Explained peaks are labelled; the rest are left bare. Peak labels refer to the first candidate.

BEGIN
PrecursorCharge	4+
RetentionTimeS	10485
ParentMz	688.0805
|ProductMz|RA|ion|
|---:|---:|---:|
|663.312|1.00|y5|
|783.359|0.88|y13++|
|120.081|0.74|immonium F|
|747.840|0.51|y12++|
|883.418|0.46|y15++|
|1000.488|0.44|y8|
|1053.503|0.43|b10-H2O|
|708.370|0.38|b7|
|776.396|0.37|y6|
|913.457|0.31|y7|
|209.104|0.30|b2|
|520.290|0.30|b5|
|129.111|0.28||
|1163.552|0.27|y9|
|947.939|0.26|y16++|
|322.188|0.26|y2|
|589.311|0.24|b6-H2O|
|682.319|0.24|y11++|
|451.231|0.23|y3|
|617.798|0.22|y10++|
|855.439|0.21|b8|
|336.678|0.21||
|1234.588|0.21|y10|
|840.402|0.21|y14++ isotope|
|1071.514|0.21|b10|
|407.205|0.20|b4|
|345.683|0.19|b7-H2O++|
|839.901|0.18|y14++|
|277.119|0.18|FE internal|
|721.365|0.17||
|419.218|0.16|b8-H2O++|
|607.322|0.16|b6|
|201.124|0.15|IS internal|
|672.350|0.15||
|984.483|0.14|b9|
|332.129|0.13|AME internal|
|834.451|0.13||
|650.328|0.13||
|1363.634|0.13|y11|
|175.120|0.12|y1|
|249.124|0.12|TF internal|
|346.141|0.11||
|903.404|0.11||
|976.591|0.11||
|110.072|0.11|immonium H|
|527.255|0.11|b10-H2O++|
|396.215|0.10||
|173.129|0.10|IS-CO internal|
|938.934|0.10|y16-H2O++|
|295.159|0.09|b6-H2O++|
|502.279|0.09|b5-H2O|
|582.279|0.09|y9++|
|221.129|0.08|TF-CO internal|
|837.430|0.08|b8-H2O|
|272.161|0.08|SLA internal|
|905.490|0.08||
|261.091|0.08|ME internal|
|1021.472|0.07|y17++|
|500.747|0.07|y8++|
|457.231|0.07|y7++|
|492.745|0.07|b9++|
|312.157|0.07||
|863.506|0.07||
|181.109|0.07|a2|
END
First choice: HAPTISTFESLAMEAYSHLPDEFR
How sure: secure
PTMs: none
Formula: C123H181N31O39S
Error: +2.7 ppm
Intensity explained: 87%
Cleavages seen: 20 of 23
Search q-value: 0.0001
Protein: Hypothetical conserved protein (RHE_CH04086, Q2K2V7)
Location: 14-37
Measured neutral mass: 2748.293 Da
Order not shown by the fragments: H1-A2, P3-T4, P20-D21

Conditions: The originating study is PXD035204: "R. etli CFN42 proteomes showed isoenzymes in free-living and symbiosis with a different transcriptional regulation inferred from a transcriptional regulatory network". Organism(s): Rhizobium etli CFN 42. The sample: strain: CFN42; material: free-living cells; setting: free-living culture; time: 6 h growth; medium: minimal medium with ammonium chloride and succinate. Protein cleavage by trypsin. The mass spectrometer used was LTQ, with HCD as the fragmentation method.